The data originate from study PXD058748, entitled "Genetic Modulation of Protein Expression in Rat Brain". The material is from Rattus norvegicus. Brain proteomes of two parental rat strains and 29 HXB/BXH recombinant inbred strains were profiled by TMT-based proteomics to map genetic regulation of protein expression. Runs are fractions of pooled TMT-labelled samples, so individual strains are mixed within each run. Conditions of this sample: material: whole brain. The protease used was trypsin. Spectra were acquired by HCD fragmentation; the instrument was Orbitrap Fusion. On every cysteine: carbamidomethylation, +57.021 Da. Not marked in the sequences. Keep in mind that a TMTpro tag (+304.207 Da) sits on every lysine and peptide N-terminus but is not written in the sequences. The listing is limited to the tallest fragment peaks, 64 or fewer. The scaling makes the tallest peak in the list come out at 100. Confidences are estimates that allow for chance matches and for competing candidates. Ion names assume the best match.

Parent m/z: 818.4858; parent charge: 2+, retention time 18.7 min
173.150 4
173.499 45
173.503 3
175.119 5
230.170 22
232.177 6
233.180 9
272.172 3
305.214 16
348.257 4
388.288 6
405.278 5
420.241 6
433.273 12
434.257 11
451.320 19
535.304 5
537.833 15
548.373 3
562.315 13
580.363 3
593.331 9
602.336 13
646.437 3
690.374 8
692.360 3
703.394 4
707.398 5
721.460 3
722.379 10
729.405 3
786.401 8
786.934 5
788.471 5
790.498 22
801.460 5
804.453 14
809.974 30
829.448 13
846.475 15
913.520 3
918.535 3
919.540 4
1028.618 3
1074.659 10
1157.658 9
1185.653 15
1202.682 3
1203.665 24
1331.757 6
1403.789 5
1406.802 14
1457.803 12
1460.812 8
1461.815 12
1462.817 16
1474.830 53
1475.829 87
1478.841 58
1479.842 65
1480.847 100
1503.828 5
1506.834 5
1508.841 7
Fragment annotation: y1 at 451.320; y2 at 580.363; y4 at 790.498; y6 at 1074.659; y6++ at 537.833; b1 at 433.273; b2 at 562.315; b3 at 690.374; b4 at 846.475; b7 at 1185.653; b7++ at 593.331; b4-NH3 at 829.448; a1 at 405.278; a7 at 1157.658; precursor-NH3++ at 809.974; cleaved tag at 305.214
Sequence: QEQRPLEK [fairly high]
Mods: only the fixed ones | Matched intensity: 23% | Cleavages seen: 6 of 7 | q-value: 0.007 | Precursor neutral mass: 1634.957 Da | Residues whose order the peaks leave open: P5-L6